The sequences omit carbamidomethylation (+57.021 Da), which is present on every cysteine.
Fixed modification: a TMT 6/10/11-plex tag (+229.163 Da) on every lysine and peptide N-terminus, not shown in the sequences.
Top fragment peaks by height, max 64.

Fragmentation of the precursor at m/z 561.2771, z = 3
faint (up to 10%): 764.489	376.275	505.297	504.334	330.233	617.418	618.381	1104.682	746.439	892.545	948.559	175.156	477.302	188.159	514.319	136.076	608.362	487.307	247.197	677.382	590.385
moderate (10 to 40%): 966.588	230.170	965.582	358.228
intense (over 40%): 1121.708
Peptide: LGNYAGAVQDCER
Probability: 60%
Precursor neutral mass: 1680.809 Da
Fragment matches: 230.170 -> cleaved tag, 514.319 -> b3, 136.076 -> imm Y, 677.382 -> b4

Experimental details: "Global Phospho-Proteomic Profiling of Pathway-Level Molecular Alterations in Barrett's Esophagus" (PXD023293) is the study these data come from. The sample material stems from Homo sapiens. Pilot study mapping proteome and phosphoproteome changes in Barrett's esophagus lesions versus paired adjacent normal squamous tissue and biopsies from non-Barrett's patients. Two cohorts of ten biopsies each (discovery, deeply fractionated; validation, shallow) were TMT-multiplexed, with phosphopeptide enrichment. Sample details: material: esophageal biopsy; multiplexed: Barrett's esophagus, paired adjacent normal and non-Barrett's control biopsies. Protein cleavage by trypsin. Which instrument? Q Exactive HF-X. Where isotope peaks gave a fragment's charge, it was converted to its singly charged m/z.